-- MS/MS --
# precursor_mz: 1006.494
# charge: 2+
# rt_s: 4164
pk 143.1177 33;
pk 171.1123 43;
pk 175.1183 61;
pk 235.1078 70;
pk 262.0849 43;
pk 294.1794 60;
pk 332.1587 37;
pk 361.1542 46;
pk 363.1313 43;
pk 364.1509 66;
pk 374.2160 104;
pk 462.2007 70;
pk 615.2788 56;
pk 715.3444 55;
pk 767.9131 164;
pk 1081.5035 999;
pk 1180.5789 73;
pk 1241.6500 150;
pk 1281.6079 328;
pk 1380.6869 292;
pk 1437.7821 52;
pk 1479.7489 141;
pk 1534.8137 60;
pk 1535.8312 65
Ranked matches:
1) AVTNM[Oxidation]VVTVPAYFNDAQR, probability 90%
Formula: C88H138N24O28S | Calculated mass: 2010.9833 Da | Matched intensity: 78% | Backbone bonds with an ion: 8 of 17 | From protein: Heat shock protein 70 (PANT1444_LOCUS8549, A0A7S0EH56) | Position in protein: 115-132 | Species: Phaeocystis antarctica
Identified fragments: 143.1177 = a2, 171.1123 = b2, 175.1183 = y1, 235.1078 = int AY, 262.0849 = int NM[Oxidation], 332.1587 = int PAY, 361.1542 = int NM[Oxidation]V, 363.1313 = int TNM[Oxidation], 374.2160 = y3, 462.2007 = int VTNM[Oxidation], 615.2788 = b6-17, 1081.5035 = y9, 1180.5789 = y10, 1281.6079 = y11, 1380.6869 = y12, 1479.7489 = y13

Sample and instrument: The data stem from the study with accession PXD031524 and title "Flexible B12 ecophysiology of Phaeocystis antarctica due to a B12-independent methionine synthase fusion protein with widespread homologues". The analysed material came from Phaeocystis antarctica. Protease: trypsin. Run on Q Exactive.